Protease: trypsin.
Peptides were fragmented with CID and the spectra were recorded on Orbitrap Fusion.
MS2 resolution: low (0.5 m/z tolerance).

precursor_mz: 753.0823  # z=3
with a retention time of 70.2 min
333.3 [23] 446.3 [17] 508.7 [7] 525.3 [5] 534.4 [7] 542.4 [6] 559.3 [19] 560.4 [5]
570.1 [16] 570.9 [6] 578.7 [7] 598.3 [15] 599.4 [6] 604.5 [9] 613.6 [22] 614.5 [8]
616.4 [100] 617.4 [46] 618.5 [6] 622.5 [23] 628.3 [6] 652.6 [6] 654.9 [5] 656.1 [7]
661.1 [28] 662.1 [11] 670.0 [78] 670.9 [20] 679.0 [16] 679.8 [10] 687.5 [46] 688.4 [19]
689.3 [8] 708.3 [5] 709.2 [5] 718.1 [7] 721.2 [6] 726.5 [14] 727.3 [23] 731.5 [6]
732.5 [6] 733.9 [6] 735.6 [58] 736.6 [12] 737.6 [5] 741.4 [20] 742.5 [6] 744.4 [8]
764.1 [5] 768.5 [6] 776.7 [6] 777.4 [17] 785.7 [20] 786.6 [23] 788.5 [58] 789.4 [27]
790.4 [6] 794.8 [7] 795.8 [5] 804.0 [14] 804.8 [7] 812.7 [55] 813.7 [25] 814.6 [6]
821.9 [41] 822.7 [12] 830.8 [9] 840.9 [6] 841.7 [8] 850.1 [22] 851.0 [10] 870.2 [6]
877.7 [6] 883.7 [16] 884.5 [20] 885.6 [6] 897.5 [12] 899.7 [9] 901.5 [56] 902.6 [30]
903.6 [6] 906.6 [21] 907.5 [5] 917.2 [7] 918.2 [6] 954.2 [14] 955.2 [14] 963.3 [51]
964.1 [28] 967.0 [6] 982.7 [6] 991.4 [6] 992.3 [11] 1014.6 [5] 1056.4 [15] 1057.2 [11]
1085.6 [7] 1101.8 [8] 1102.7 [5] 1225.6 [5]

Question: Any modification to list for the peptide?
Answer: Negative.

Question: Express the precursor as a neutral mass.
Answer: Computed: 2256.225 Da. Method: (m/z − 1.00728) × 3.

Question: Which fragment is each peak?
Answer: {"333.3": "y3", "446.3": "y4", "559.3": "y5", "560.4": "y5 isotope", "570.1": "b11-H2O^2+", "598.3": "b5", "613.6": "b12-H2O^2+", "616.4": "y6", "617.4": "y6 isotope", "622.5": "b12^2+", "670.0": "b13-H2O^2+", "679.0": "b13^2+", "687.5": "y7", "688.4": "y7 isotope", "726.5": "b14-H2O^2+", "735.6": "b14^2+", "788.5": "y8", "789.4": "y8 isotope", "812.7": "b16-H2O^2+", "821.9": "b16^2+", "830.8": "y17^2+", "850.1": "b17^2+", "884.5": "y9-NH3", "885.6": "y9-NH3 isotope", "897.5": "b8", "901.5": "y9", "902.6": "y9 isotope", "906.6": "b18^2+", "954.2": "b19-H2O^2+", "963.3": "b19^2+", "1014.6": "y10", "1056.4": "b21^2+", "1085.6": "b10", "1101.8": "y11", "1102.7": "y11 isotope", "1225.6": "b12-H2O"}

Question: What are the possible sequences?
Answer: RVDNLPSDSTASILTAGLLGEK (very high)

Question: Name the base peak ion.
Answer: m/z 616.4 is y6: the last 6 residues (GLLGEK), charge 1+.

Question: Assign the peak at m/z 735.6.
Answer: Ion b14^2+ is the peak at m/z 735.6: the first 14 residues (RVDNLPSDSTASIL), charge 2+.

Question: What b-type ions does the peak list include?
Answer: b5, b8, b10, b12, b13, b14, b16, b17, b18, b19 and b21.